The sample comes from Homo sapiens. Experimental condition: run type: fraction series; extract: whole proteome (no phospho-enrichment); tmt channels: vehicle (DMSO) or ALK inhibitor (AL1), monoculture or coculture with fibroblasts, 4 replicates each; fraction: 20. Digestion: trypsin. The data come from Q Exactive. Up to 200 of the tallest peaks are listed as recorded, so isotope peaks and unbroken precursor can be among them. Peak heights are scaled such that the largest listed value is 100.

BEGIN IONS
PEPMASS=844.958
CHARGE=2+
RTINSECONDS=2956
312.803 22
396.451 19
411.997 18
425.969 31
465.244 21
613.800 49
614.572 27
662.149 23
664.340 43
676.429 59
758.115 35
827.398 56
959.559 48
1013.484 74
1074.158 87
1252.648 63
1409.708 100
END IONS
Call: (tmtpro)-C(cam)AQYWPQK(tmtpro), probability 0.95
Elemental formula: C65[13C]14H119N15[15N]4O19S | Intensity explained: 33% | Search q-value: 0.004 | Protein match: Tyrosine-protein phosphatase non-receptor type 1 (PTPN1, P18031) | Species: Homo sapiens | Precursor neutral mass: 1687.901 Da | Residues the ladder does not order: A2-Q3, P6-K8
Ion assignments:
m/z 465.244: b1
m/z 664.340: b3
m/z 676.429: y3
m/z 827.398: b4
m/z 1013.484: b5